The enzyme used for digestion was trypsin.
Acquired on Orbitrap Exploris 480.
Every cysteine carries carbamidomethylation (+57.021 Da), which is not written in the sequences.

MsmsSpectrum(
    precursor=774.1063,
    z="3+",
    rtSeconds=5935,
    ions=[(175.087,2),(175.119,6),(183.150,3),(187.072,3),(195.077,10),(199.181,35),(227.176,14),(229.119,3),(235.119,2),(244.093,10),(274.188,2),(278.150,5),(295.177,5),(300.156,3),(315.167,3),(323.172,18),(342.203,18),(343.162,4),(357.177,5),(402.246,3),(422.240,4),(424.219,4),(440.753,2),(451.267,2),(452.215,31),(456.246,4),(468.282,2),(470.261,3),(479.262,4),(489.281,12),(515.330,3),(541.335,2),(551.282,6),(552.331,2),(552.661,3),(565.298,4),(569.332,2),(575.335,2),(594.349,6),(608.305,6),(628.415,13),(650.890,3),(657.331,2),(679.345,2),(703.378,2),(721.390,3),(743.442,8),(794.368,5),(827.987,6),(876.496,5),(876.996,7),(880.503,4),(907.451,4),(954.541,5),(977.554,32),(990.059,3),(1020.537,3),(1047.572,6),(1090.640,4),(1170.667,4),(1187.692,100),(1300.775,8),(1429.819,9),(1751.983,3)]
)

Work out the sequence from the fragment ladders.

Precursor m/z 774.1063 at 3+ works out to 2319.297 Da neutral mass.

Stepping through the y ions from the C-terminus, beginning from water plus a proton (19.018):
y1 175.119: +156.101 = R
y3 402.246: +227.127 = perhaps A + R, or L/I + N, or Q + V (order unknown)
y4 515.330: +113.084 = L/I
y5 628.415: +113.085 = L/I
y6 743.442: +115.027 = D
y7 880.503: +137.061 = H
y8 977.554: +97.051 = P
y9 1090.640: +113.086 = L/I
y10 1187.692: +97.052 = P
y11 1300.775: +113.083 = L/I
y12 1429.819: +129.044 = E
y? 1751.983: +322.164 = a stretch of undetermined residues
Whole peptide (MH+) minus the last y ion: 568.32 = a stretch of undetermined residues

The b ladder begins at 1.007 (a proton) and is read from the N-terminus:
b2 227.176: +226.169 = possibly L/I + L/I
b3 342.203: +115.027 = D
b? 470.261: +128.058 = perhaps Q, or A + G (order unknown)
b? 569.332: +99.071 = V
b? 1020.537: +451.205 = a stretch of undetermined residues

Together the steps give [gap 226.169]D[gap 128.058]V[gap 322.164]ELPLPHDLL[gap 227.127]R, with each open stretch written as its mass. Each L may be isoleucine.

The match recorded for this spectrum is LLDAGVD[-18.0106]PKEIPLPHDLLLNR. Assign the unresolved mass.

226.169: LL, 226.168 by calculation
128.058: AG, 128.059 by calculation
322.164: D[-18.0106]PK, 322.164 by calculation
227.127: LN, 227.127 by calculation
The whole peptide comes to 2319.295 Da, against 2319.297 measured.

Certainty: high
Assignments: 175.119 [y1], 187.072 [int(DA)], 195.077 [int(D[-18.0106]P)], 199.181 [a2], 227.176 [b2], 229.119 [int(LD)], 235.119 [int(PH)], 244.093 [int(DAG)], 300.156 [int(LDA)], 323.172 [int(D[-18.0106]PK)], 342.203 [b3], 343.162 [int(DAGV)], 357.177 [int(LDAG)], 402.246 [y3], 422.240 [int(VD[-18.0106]PK)], 440.753 [y7++], 452.215 [int(D[-18.0106]PKE)], 468.282 [int(PKEI)], 470.261 [b5], 479.262 [int(HDLL)], 489.281 [y8++], 515.330 [y4], 541.335 [a6], 569.332 [b6], 594.349 [y10++], 628.415 [y5], 650.890 [y11++], 743.442 [y6], 827.987 [y14++], 876.496 [y15++], 876.996 [y15++ 13C], 880.503 [y7], 954.541 [y17++], 977.554 [y8], 990.059 [y18++], 1020.537 [b10], 1047.572 [y19++], 1090.640 [y9], 1170.667 [y10-NH3], 1187.692 [y10], 1300.775 [y11], 1429.819 [y12], 1751.983 [y15]